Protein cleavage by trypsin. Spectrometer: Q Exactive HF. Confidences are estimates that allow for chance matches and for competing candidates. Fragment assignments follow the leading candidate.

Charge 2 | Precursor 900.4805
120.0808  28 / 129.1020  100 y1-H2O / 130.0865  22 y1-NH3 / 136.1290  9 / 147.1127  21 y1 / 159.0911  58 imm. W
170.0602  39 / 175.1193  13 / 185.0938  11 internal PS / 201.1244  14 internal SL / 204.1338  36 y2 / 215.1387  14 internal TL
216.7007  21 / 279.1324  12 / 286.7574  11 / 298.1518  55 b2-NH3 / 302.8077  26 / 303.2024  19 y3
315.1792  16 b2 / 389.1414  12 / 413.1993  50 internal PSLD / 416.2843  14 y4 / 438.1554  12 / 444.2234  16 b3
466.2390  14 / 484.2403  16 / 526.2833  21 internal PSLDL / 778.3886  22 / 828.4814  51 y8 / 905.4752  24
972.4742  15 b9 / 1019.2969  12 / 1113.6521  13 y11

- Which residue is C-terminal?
  K = lysine.

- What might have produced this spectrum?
  WKEGDATLAPSLDLVGK
Estimated probability: 99%

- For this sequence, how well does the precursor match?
  The calculated value is m/z 900.4805, and the resulting error is 0.0 ppm.